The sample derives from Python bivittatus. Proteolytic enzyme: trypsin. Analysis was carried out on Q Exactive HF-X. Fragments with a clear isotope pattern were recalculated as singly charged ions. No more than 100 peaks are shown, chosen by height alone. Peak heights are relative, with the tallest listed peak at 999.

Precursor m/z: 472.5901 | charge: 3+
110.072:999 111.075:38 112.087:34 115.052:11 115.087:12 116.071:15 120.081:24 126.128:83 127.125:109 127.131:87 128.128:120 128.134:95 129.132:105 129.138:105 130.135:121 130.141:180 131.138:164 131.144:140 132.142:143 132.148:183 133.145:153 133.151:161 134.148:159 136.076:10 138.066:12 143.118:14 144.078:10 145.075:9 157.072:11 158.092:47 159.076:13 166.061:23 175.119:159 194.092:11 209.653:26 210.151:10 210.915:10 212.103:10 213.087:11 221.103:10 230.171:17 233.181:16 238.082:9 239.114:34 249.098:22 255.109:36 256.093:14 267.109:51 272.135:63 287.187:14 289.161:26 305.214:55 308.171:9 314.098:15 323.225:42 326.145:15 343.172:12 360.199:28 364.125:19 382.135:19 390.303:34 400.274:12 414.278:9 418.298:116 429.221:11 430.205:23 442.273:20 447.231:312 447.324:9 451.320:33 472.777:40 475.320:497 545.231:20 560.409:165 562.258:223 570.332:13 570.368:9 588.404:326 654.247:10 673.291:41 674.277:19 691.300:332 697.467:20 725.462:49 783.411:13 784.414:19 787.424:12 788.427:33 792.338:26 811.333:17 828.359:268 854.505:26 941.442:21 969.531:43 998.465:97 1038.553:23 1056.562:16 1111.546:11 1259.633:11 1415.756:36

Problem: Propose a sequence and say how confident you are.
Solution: [+304.2071]-LGIHEDSANR [99%]

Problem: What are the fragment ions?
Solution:
- 110.072: imm. H
- 111.075: imm. H M+1
- 112.087: imm. R-NH3
- 126.128: tag reporter
- 127.125: tag reporter
- 127.131: tag reporter
- 128.128: tag reporter
- 128.134: tag reporter
- 129.132: tag reporter
- 129.138: tag reporter
- 130.135: tag reporter
- 130.141: tag reporter
- 131.138: tag reporter
- 131.144: tag reporter
- 132.142: tag reporter
- 132.148: tag reporter
- 133.145: tag reporter
- 133.151: tag reporter
- 134.148: tag reporter
- 158.092: y1-NH3
- 159.076: internal-SA
- 175.119: y1
- 239.114: internal-HE-CO
- 249.098: internal-HE-H2O
- 267.109: internal-HE
- 272.135: y2-NH3
- 289.161: y2
- 305.214: whole tag
- 308.171: internal-GIH
- 343.172: y3-NH3
- 360.199: y3
- 364.125: internal-HED-H2O
- 382.135: internal-HED
- 390.303: a1
- 418.298: b1
- 429.221: y4-H2O
- 430.205: y4-NH3
- 447.231: y4
- 447.324: a2
- 475.320: b2
- 545.231: y5-NH3
- 560.409: a3
- 562.258: y5
- 588.404: b3
- 673.291: y6-H2O
- 674.277: y6-NH3
- 691.300: y6
- 697.467: a4
- 725.462: b4
- 811.333: y7-NH3
- 828.359: y7
- 854.505: b5
- 941.442: y8
- 969.531: b6
- 998.465: y9
- 1038.553: b7-H2O
- 1056.562: b7
- 1415.756: parent

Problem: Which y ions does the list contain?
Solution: y1, y2, y3, y4, y5, y6, y7, y8 and y9.

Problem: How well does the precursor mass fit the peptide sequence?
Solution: That is an error of -0.3 ppm, since the calculated m/z is 472.5903.